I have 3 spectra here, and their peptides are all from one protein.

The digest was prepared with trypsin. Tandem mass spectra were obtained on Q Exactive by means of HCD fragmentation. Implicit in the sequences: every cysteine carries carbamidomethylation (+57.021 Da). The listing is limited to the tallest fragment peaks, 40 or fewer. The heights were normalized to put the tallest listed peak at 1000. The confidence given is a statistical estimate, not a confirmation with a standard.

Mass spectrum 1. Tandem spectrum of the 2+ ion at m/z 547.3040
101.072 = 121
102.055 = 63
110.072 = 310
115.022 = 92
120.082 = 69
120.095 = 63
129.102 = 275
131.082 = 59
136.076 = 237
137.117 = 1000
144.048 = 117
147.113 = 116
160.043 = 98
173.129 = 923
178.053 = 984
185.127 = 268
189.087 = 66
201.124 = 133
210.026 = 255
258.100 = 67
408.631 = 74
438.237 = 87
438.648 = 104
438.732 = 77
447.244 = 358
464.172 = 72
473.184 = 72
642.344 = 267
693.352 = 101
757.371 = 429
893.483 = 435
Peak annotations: 185.127 [y1+ +R[+10.0083]], 642.344 [y5+], 757.371 [y6+ +D], 893.483 [y7+ +K[+8.0142]], 447.244 [y7++], 201.124 [b2+ +TV], 438.237 [y7-H2O++], 438.732 [y7-NH3++], 173.129 [a2+], 101.072 [imm(Q)]
First choice: TVK[+8.0142]DQDITR[+10.0083]
Estimated confidence: confident, 99%
Other possibilities: none

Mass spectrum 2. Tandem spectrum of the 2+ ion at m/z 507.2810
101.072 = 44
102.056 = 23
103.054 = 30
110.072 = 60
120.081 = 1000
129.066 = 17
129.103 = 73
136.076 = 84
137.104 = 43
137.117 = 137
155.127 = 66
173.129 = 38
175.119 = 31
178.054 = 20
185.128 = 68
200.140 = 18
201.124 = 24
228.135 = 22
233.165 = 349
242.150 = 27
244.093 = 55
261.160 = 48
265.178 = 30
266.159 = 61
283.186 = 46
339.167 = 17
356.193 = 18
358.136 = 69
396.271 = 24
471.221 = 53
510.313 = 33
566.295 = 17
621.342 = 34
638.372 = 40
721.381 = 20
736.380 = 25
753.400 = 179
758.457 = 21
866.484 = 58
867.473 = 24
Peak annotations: 155.127 [y1+ +K[+8.0142]], 283.186 [y2+ +Q], 396.271 [y3+ +L], 510.313 [y4+ +N], 638.372 [y5+ +Q], 753.400 [y6+ +D], 866.484 [y7+ +L], 261.160 [b2+ +FL], 137.117 [y1-H2O+], 265.178 [y2-H2O+], 266.159 [y2-NH3+], 621.342 [y5-NH3+], 736.380 [y6-NH3+], 233.165 [a2+], 200.140 [int NL-CO], 228.135 [int NL], 242.150 [int LQ], 244.093 [int DQ], 356.193 [int QNL], 358.136 [int DQN], 471.221 [int LDQN], 101.072 [imm(Q)], 120.081 [imm(F)]
First choice: FLDQNLQK[+8.0142]
Estimated confidence: confident, 99%
Other possibilities: none

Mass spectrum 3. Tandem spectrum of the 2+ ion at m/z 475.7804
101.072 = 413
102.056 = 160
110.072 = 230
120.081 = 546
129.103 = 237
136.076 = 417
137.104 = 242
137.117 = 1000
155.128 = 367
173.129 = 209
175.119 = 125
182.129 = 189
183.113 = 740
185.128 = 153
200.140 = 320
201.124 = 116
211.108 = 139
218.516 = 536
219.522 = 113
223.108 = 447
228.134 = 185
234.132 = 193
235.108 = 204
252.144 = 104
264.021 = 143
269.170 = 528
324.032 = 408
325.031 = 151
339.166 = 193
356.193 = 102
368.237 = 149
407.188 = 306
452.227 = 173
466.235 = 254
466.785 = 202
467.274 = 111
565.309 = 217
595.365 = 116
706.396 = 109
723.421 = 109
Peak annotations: 155.128 [y1+ +K[+8.0142]], 269.170 [y2+ +N], 368.237 [y3+ +V], 595.365 [y5+ +NL], 723.421 [y6+ +Q], 228.134 [b2+ +QV], 356.193 [b3+ +Q], 137.117 [y1-H2O+], 252.144 [y2-NH3+], 706.396 [y6-NH3+], 211.108 [b2-NH3+], 339.166 [b3-NH3+], 452.227 [b4-H2O+], 565.309 [b5-H2O+], 101.072 [a1+], 200.140 [a2+]
First choice: QVQNLVNK[+8.0142]
Estimated confidence: confident, 99%
Other possibilities: none

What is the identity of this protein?
Desmoplakin (DSP, P15924, Homo sapiens).